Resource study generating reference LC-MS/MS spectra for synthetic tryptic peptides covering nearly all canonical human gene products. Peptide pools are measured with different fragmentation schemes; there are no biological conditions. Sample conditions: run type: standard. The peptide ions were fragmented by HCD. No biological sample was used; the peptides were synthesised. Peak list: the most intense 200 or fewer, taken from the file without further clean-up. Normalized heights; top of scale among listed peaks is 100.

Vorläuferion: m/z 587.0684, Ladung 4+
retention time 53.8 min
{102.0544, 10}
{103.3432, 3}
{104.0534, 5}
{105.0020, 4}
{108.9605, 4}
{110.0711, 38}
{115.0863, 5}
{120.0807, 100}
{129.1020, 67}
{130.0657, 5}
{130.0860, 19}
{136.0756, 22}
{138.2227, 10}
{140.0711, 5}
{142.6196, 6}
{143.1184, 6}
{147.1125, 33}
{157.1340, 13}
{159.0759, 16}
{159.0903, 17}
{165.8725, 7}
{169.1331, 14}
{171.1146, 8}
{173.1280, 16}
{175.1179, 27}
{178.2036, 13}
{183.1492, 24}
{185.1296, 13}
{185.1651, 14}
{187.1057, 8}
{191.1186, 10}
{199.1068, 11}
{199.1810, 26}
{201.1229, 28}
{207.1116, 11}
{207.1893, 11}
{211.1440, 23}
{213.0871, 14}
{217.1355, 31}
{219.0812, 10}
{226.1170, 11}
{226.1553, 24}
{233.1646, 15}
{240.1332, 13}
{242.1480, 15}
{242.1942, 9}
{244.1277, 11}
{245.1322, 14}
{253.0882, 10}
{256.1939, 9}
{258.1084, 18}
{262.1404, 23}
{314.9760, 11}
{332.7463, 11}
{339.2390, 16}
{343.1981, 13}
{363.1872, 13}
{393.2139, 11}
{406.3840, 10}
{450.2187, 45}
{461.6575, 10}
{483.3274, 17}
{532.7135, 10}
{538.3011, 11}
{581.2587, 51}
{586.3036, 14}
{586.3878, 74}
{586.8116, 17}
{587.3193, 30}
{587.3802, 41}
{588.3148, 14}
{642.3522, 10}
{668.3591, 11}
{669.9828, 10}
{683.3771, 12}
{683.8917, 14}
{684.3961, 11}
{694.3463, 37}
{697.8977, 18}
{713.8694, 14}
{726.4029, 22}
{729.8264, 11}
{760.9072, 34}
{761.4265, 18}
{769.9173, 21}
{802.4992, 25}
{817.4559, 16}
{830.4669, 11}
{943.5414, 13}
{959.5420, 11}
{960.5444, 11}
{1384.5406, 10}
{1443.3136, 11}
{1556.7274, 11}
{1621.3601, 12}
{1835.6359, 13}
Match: KQLLAEFLAHSGVGSIIMSTDK
How sure: 99%
Modifications: none | Formula: C104H173N27O32S | Matched intensity: 36% | Bond coverage: 10 of 21 | Measured neutral mass: 2344.244 Da
Ion assignments: b_2-H2O²⁺ 120.0807, y_1-H2O 129.1020, y_5 581.2587, y_4 450.2187, H immonium 110.0711, y_6 694.3463, b_15-H2O²⁺ 760.9072, y_1 147.1125, y_2 262.1404, b_14²⁺ 726.4029, b_15²⁺ 769.9173, y_1-NH3 130.0860, b_13²⁺ 697.8977, b_4 483.3274, b_16-H2O²⁺ 817.4559, b_4-H2O²⁺ 233.1646, y_3 363.1872, b_2-NH3 240.1332, y_2-H2O 244.1277, E immonium 102.0544, M immonium 104.0534